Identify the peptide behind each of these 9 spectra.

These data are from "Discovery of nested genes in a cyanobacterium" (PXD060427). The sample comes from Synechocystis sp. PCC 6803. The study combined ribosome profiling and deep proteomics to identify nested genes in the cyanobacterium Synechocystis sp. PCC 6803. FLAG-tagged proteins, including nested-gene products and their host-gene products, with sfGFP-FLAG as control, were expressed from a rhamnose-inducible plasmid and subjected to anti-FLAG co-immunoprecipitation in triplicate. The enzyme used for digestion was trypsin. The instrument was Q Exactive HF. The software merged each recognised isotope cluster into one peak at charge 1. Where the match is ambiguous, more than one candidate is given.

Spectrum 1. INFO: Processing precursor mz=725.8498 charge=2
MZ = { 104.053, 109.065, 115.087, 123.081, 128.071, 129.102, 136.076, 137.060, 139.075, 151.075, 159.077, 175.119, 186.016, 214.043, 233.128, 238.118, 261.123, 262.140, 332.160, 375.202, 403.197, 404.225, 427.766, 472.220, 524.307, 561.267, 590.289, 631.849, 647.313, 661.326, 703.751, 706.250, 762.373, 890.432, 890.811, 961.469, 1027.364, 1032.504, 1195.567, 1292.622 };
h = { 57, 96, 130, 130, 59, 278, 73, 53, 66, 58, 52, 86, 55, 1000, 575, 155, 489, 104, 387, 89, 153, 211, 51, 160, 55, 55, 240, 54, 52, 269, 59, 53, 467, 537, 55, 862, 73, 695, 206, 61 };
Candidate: GTPYAAQTAADSAAR 99%
Modified residues: none; Measured neutral mass: 1449.685 Da
Fragment annotation:
ion	m/z
imm(Y)	136.076
b2	159.077
y1	175.119
PY-CO internal	233.128
b3-H2O	238.118
PY internal	261.123
PYA internal	332.160
PYAA internal	403.197
y4	404.225
b5-H2O	472.220
b6	561.267
y6	590.289
y7	661.326
y8	762.373
y9	890.432
y10	961.469
y11	1032.504
y12	1195.567
y13	1292.622

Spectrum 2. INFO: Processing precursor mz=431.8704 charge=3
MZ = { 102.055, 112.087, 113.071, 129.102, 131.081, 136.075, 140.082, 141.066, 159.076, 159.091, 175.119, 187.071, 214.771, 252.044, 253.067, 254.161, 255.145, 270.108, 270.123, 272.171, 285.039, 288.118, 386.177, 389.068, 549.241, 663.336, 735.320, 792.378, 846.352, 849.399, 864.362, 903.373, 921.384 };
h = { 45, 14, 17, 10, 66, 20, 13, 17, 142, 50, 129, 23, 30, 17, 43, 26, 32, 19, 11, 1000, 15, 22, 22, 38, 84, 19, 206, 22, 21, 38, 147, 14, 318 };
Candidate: TGEWYNRDPR 90%
Modified residues: none; Measured neutral mass: 1292.589 Da
Fragment annotation:
ion	m/z
imm(E)	102.055
imm(R-NH3)	112.087
a2	131.081
imm(Y)	136.075
b2-H2O	141.066
b2	159.076
imm(W)	159.091
y1	175.119
GE internal	187.071
y2-H2O	254.161
y2-NH3	255.145
b3-H2O	270.108
y2	272.171
b3	288.118
NRD internal	386.177
YNRD internal	549.241

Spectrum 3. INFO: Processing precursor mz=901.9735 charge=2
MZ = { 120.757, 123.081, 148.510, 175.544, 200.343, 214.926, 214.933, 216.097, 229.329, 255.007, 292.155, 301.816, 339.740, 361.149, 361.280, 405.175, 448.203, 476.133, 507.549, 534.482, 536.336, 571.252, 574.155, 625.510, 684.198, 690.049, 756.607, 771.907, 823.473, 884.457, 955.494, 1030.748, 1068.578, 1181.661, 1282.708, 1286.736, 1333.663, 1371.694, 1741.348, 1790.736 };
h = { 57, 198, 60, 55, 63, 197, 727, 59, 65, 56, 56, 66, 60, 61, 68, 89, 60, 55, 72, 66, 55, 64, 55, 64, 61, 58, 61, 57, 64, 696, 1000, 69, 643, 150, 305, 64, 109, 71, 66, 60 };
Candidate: AYNTATLIAPNGQELAR 90%
Modified residues: none; Measured neutral mass: 1801.932 Da
Fragment annotation:
ion	m/z
NT internal	216.097
y8	884.457
y9	955.494
y10	1068.578
y11	1181.661
y12	1282.708

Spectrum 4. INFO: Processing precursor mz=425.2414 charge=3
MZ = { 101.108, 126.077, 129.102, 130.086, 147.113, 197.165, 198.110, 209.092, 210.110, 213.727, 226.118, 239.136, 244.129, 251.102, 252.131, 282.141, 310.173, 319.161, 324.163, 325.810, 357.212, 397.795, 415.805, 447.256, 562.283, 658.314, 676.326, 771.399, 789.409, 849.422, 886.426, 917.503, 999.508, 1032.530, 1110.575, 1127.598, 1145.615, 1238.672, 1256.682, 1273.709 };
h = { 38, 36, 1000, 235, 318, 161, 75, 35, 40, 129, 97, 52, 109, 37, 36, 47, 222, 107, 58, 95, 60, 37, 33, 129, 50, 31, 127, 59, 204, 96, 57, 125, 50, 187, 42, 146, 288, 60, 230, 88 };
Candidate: KIIGDLSDREK 90%
Modified residues: none; Measured neutral mass: 1272.702 Da
Fragment annotation:
ion	m/z
a1	101.108
y1-H2O	129.102
y1-NH3	130.086
y1	147.113
y9	1032.530
b10-NH3	1110.575
b10	1127.598
y10	1145.615
prec	1273.709

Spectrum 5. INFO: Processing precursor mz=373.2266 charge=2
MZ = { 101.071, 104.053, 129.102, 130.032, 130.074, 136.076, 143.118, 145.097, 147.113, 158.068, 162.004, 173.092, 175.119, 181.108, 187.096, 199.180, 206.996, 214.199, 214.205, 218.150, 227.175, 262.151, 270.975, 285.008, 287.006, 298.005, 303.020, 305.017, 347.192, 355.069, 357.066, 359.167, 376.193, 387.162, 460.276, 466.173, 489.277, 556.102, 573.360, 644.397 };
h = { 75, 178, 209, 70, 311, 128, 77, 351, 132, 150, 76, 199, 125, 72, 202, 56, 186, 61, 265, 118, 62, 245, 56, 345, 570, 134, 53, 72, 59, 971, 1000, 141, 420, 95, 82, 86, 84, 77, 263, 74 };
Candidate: TAIIEAK 99%
Modified residues: none; Measured neutral mass: 744.439 Da
Fragment annotation:
ion	m/z
y1-H2O	129.102
a2	145.097
y1	147.113
b2	173.092
y2	218.150
y3	347.192
y4	460.276
y5	573.360
y6	644.397

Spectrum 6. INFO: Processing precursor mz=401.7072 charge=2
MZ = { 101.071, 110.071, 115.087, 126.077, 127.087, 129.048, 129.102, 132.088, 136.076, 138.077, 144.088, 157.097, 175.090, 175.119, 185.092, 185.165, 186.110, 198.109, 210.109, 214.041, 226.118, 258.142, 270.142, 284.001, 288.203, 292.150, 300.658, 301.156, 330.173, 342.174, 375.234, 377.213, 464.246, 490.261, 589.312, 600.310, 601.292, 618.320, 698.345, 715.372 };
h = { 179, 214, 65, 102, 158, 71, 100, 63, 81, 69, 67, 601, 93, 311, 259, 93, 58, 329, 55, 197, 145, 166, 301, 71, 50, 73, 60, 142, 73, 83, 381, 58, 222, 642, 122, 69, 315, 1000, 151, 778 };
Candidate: SPQDSIR 99%
Modified residues: none; Measured neutral mass: 801.400 Da
Fragment annotation:
ion	m/z
imm(Q)	101.071
a2	157.097
y1	175.119
b2	185.092
PQ internal	226.118
y2	288.203
y5-H2O++	300.658
y3	375.234
y4	490.261
y5-H2O	600.310
y5-NH3	601.292
y5	618.320
y6-NH3	698.345
y6	715.372

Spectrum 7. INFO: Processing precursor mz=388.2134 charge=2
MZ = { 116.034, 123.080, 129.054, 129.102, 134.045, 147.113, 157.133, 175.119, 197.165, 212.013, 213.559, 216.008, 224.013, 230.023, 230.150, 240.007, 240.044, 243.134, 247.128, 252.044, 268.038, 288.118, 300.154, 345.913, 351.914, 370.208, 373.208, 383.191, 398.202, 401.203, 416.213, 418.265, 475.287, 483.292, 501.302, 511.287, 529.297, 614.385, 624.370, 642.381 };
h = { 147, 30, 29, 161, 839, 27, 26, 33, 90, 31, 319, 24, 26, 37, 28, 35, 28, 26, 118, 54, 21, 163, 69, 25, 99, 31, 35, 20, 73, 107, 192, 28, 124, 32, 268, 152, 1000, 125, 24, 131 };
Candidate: KTGEIID 90%
Modified residues: none; Measured neutral mass: 774.412 Da
Fragment annotation:
ion	m/z
y1-H2O	116.034
y1	134.045
b2	230.150
EI internal	243.134
y2	247.128
TGE internal	288.118
GEI internal	300.154
b4-H2O	398.202
TGEI internal	401.203
b4	416.213
a5	501.302
b5-H2O	511.287
b5	529.297
a6	614.385
b6-H2O	624.370
b6	642.381

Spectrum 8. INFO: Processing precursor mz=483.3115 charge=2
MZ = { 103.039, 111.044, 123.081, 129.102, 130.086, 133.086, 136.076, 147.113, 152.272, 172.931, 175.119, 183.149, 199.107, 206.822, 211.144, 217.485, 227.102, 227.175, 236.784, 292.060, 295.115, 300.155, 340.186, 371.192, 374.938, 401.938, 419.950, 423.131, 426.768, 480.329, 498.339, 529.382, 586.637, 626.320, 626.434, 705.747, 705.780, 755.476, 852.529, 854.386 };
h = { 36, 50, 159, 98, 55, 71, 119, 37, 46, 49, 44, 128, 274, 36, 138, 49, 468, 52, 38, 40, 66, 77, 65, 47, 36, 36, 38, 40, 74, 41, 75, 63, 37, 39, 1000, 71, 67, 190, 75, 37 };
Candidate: LPEPLIRK 99%
Modified residues: none; Measured neutral mass: 964.608 Da
Fragment annotation:
ion	m/z
y1-H2O	129.102
y1-NH3	130.086
y1	147.113
a2	183.149
PE-CO internal	199.107
b2	211.144
PE internal	227.102
LI internal	227.175
b3	340.186
y7++	426.768
PLIR internal	480.329
y4	529.382
y5	626.434
y6	755.476
y7	852.529

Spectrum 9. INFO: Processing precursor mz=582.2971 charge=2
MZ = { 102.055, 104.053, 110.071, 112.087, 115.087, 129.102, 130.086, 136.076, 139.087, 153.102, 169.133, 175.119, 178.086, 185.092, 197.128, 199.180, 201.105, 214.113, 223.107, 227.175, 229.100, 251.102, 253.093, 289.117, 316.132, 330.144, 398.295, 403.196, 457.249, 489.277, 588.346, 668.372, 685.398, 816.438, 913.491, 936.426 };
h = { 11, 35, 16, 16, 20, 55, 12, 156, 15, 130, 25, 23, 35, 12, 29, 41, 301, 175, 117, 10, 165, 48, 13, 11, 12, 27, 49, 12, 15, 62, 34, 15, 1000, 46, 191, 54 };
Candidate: YSPMPVSVQR 99%
Modified residues: none; Measured neutral mass: 1162.580 Da
Fragment annotation:
ion	m/z
imm(M)	104.053
imm(R-NH3)	112.087
imm(Y)	136.076
PV-CO internal	169.133
y1	175.119
SP internal	185.092
PV internal	197.128
PM-CO internal	201.105
a2	223.107
PM internal	229.100
b2	251.102
SPM internal	316.132
b3-H2O	330.144
y8++	457.249
y4	489.277
y5	588.346
y6-NH3	668.372
y6	685.398
y7	816.438
y8	913.491